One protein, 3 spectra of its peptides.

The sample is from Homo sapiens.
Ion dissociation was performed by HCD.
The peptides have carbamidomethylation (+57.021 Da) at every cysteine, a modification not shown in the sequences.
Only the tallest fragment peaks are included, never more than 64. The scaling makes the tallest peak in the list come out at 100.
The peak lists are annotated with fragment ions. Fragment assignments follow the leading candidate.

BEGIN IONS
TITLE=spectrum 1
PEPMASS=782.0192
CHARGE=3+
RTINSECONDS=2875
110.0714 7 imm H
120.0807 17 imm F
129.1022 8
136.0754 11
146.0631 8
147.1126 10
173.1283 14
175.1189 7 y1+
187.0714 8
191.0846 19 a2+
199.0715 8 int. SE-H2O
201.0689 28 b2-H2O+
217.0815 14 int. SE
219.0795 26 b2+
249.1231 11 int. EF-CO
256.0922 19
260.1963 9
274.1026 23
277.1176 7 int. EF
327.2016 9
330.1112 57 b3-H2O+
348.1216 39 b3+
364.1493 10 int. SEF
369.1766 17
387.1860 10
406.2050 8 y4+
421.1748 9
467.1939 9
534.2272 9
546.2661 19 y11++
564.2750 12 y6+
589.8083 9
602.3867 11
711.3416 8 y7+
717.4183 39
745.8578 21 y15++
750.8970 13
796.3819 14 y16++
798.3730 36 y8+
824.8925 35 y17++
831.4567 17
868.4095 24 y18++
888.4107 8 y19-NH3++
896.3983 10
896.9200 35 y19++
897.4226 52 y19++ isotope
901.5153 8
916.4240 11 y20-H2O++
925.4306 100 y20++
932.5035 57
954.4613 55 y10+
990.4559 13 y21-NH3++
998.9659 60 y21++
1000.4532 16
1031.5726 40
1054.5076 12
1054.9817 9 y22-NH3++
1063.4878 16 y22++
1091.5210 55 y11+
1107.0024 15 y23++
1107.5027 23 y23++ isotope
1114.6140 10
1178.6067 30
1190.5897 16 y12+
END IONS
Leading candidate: MSEFGGSGTGGWVHGVSFSASGSR (firm)

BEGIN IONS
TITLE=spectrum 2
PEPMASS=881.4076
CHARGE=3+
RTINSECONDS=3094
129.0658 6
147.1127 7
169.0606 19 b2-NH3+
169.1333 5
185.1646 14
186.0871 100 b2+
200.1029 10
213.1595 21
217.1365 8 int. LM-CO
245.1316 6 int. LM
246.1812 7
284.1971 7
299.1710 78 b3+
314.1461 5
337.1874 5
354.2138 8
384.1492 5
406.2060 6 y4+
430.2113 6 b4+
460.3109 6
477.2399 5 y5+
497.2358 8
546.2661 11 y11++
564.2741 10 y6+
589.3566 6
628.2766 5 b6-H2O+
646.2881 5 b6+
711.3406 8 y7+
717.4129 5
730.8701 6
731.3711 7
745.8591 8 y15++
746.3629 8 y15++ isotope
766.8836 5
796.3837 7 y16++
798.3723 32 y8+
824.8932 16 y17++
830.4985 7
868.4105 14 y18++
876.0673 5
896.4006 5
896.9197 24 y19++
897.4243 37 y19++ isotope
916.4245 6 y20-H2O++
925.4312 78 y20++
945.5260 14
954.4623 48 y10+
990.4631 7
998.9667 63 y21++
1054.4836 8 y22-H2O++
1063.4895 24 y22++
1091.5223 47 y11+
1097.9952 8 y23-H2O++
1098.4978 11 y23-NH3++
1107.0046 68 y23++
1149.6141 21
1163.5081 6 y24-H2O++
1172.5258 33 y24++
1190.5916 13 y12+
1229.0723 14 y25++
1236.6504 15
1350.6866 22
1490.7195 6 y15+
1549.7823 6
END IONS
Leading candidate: GQLMSEFGGSGTGGWVHGVSFSASGSR (firm)

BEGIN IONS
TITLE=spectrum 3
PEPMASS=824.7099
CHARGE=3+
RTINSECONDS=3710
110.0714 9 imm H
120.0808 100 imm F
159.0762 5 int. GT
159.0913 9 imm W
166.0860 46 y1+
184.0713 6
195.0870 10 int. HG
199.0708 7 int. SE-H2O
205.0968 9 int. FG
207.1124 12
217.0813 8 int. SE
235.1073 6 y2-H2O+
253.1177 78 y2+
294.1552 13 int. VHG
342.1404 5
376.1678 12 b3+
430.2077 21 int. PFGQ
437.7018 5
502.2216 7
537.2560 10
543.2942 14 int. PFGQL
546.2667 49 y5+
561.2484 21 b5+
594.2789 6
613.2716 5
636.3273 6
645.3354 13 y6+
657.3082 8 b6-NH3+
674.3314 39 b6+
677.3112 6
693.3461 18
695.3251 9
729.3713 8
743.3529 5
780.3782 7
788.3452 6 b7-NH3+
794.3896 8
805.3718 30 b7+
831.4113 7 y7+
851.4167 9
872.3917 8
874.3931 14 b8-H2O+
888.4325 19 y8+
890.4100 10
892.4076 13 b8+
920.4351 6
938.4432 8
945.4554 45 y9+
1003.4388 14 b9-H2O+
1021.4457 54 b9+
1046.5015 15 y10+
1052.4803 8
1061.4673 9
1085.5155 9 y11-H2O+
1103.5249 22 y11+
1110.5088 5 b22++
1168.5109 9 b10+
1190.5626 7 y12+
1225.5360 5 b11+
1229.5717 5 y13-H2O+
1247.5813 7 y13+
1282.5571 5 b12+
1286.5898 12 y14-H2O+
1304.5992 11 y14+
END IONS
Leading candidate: MPFGQLMSEFGGSGTGGWVHGVSF (firm)

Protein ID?
Actin-related protein 2/3 complex subunit 1A (ARPC1A, Q92747).

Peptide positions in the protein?
MPFGQLMSEFGGSGTGGWVHGVSF (189-212), GQLMSEFGGSGTGGWVHGVSFSASGSR (192-218), MSEFGGSGTGGWVHGVSFSASGSR (195-218).

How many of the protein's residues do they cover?
Coverage: 30 of 370 residues, 8%.